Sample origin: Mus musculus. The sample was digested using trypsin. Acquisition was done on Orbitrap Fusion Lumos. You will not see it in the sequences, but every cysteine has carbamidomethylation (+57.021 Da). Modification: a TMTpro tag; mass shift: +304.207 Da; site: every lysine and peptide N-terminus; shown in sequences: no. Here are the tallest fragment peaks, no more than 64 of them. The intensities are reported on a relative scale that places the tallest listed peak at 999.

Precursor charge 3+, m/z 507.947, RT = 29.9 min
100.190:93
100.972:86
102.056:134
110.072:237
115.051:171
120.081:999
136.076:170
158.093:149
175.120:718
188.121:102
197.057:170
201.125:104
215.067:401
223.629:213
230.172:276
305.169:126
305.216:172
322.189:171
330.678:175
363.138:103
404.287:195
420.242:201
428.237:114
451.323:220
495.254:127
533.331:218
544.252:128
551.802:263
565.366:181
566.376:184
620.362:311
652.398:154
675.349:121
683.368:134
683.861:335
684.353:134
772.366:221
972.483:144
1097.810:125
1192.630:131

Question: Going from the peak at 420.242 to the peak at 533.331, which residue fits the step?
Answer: A difference of 113.089 is observed; it matches leucine or isoleucine (L/I), residue mass 113.084.

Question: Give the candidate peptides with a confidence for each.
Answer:
1) DLSLEVDRDR 99%

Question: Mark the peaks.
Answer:
- y1, 175.120
- y3++, 223.629
- y5++, 330.678
- y8++, 495.254
- y9++, 551.802
- b1, 420.242
- b2, 533.331
- b3, 620.362
- y1-NH3, 158.093
- y3-H2O, 428.237
- y4-NH3, 544.252
- y6-NH3, 772.366
- y8-NH3, 972.483
- imm(E), 102.056
- whole tag, 305.216

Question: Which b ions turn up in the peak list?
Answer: b1, b2 and b3.

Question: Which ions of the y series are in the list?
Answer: y1, y3, y5, y8 and y9.

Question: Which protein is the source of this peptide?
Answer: E3 ubiquitin-protein ligase UBR5 (Ubr5, Q80TP3), residues 2233 to 2242.

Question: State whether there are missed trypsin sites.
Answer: Count: 1. Location: after R8.